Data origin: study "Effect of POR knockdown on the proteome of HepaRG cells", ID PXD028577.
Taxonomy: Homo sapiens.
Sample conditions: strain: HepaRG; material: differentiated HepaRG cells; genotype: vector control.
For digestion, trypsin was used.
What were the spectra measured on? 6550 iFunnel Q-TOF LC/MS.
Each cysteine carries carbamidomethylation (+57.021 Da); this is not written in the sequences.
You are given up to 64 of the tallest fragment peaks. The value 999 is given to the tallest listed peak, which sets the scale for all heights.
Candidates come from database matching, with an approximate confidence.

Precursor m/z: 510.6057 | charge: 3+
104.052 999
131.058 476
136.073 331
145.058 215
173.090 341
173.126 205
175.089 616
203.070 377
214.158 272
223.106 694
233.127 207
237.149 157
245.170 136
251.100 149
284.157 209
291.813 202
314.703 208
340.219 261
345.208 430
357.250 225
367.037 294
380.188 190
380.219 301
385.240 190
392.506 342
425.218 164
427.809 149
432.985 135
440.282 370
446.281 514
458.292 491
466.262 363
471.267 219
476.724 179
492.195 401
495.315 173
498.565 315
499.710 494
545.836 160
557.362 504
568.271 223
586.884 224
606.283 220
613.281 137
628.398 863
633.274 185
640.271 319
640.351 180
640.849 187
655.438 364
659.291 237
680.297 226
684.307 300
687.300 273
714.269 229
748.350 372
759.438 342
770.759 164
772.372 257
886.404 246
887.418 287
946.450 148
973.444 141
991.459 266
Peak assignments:
104.052: immonium M
628.398: y6+
223.106: a2+
557.362: y5+
458.292: y4+
345.208: y3+
440.282: y4-H2O+
759.438: y7+
136.073: immonium Y
640.271: b5-H2O+
380.219: y7++
314.703: y6++
385.240: internal AVLT
640.849: y11++ M+1
640.351: y11++
251.100: b2+
973.444: b8+
Putative peptide: SYFPYLMAVLTPK [0.99]
Formula: C75H112N14O18S; Error: -3.1 ppm; Cleavages seen: 6 of 12